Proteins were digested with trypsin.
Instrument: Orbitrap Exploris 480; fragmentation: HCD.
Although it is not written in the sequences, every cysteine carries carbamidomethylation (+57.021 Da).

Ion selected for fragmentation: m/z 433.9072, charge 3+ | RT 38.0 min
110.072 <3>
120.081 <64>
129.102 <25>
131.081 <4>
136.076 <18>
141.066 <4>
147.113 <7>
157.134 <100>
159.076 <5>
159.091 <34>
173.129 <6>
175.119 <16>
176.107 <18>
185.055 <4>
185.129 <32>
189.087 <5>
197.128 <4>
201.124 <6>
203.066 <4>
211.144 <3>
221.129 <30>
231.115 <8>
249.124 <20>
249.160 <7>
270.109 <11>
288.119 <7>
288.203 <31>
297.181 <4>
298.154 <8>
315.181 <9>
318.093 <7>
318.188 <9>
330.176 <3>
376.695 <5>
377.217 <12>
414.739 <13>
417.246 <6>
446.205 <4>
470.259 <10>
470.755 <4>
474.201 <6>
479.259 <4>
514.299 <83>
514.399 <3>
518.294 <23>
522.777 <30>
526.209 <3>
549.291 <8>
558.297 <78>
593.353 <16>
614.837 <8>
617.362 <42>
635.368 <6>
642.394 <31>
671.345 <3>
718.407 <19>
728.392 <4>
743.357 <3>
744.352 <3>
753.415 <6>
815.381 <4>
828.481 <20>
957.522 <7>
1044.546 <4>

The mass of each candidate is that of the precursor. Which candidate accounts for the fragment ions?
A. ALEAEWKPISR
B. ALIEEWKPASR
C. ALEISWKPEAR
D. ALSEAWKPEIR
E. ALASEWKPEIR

Option E, ALASEWKPEIR.

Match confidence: very strong
Ions assigned:
internal-AS-28 131.081
internal-AS-18 141.066
a2 157.134
internal-AS 159.076
immonium W 159.091
y1 175.119
b2 185.129
internal-ASE-18 270.109
internal-ASE 288.119
y2 288.203
internal-WK 315.181
y6(2+) 414.739
y3 417.246
y7-18(2+) 470.259
internal-ASEW 474.201
y7(2+) 479.259
y4 514.299
y8(2+) 522.777
y9-18(2+) 549.291
y9(2+) 558.297
y10(2+) 614.837
y5 642.394
y6 828.481
y7 957.522
y8 1044.546